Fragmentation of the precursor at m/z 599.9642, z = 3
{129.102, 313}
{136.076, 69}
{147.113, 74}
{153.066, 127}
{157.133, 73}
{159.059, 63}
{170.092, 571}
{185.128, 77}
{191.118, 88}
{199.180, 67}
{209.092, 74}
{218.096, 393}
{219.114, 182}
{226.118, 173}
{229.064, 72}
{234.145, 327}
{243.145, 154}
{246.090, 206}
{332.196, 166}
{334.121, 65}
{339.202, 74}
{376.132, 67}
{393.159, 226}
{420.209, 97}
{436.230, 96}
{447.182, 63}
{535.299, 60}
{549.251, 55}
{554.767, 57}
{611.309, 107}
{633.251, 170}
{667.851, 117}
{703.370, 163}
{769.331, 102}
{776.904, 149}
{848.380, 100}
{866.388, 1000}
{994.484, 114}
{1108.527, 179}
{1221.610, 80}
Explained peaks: 147.113 [y(1)]; 234.145 [y(2)]; 420.209 [y(4)]; 549.251 [y(5)]; 769.331 [y(7)]; 866.388 [y(8)]; 994.484 [y(9)]; 1108.527 [y(10)]; 554.767 [y(10)++]; 1221.610 [y(11)]; 611.309 [y(11)++]; 667.851 [y(12)++]; 703.370 [y(13)++]; 776.904 [y(14)++]; 246.090 [b(2)]; 393.159 [b(3)]; 129.102 [y(1)-H2O]; 848.380 [y(8)-H2O]; 229.064 [b(2)-NH3]; 376.132 [b(3)-NH3]; 218.096 [a(2)]; 157.133 [int. AL-CO]; 185.128 [int. AL]; 191.118 [int. FA-CO]; 219.114 [int. FA]; 243.145 [int. NK]; 332.196 [int. FAL]; 633.251 [int. PGYEAD]; 136.076 [Imm-Y]
Candidate: NMFALLNKPGYEADSK
Match confidence: 99%
Elemental formula: C80H124N20O25S
Theoretical neutral mass: 1796.8767 Da
Mass error: -3.3 ppm
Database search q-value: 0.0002
Stretches of unproven order: N1-M2, G10-Y11, A13-D14

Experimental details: The biological source of the sample is Segatella baroniae B14. Experimental condition: strain: B14; material: cells; medium: M2-B. For digestion, trypsin was used. Acquisition details: instrument Q Exactive HF, fragmentation HCD.